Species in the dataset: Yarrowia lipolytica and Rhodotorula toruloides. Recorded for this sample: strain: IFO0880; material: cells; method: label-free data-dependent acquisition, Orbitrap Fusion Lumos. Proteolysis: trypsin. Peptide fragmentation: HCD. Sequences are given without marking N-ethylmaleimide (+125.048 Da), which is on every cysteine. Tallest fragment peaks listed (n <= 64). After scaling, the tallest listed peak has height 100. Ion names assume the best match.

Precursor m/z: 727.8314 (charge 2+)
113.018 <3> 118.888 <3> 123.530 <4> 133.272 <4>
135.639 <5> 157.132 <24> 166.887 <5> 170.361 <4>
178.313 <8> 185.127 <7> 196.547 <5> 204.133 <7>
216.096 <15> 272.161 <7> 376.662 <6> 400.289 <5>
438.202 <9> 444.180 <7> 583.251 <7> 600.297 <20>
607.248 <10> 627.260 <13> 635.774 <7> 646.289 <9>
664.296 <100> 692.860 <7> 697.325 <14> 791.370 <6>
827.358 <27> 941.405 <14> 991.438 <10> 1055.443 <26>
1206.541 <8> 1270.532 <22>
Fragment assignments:
mz,ion
204.133,y2+ +GK
438.202,y4+ +SM[Oxidation]
664.296,y6+ +PE
827.358,y7+ +Y
941.405,y8+ +N
1055.443,y9+ +N
1270.532,y11+ +SQ
635.774,y11++
185.127,b2+ +AI
272.161,b3+ +S
791.370,b7+
600.297,y6-CH4SO+
646.289,y6-H2O+
583.251,y10-H2O++
1206.541,y11-CH4SO+
627.260,y11-NH3++
157.132,a2+
216.096,internal SQ
444.180,internal SQNN
Sequences that fit:
#1 AISQNNYPESM[Oxidation]GK (99%)
Elemental formula: C60H95N17O23S
Monoisotopic mass: 1453.6507 Da
Error: -1.7 ppm
Matched intensity: 78%
Bonds covered: 8 of 12
Peptide ends: one end was not made by the enzyme